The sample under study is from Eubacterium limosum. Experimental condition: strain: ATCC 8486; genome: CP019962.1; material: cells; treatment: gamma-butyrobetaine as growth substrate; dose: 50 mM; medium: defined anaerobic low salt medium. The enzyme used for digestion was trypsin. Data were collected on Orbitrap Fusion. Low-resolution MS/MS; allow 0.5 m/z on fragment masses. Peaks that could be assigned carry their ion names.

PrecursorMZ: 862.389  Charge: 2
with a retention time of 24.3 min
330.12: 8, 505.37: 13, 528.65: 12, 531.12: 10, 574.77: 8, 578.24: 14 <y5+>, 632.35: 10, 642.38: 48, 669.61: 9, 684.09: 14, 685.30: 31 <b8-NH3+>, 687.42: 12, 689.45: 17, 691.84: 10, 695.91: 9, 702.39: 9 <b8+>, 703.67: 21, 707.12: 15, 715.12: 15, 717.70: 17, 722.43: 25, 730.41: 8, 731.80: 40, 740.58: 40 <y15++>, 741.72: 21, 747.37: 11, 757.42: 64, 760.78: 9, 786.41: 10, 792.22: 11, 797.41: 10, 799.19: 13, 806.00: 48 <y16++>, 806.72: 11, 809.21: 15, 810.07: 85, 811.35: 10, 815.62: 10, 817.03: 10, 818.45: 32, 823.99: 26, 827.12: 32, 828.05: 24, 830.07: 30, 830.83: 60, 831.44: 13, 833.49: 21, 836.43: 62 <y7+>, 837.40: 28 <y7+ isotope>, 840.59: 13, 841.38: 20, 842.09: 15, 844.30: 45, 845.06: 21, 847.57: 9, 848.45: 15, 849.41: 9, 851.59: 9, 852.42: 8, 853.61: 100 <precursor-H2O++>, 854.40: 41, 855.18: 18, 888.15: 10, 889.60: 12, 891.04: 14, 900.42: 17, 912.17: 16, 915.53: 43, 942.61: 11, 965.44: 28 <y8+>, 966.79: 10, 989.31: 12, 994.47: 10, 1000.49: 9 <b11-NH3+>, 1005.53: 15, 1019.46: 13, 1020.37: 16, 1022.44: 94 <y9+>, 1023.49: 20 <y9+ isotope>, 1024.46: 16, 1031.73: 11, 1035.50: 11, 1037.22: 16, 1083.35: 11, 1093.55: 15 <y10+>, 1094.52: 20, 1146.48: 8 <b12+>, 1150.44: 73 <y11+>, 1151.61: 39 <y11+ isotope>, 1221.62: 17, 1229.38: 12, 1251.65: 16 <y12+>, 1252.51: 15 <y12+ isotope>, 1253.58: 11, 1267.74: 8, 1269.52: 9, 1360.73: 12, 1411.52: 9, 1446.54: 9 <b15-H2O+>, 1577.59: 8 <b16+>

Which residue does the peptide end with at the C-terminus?
Lysine, K.

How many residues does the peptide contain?
It has 17 residues.

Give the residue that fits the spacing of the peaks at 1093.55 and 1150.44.
The step is 56.89; glycine (G) has residue mass 57.02 and matches it.

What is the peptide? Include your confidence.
{"LMGGNTGAGEEEC[Carbamidomethyl]ASIK": 0.99}

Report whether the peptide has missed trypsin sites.
Missed sites: 0.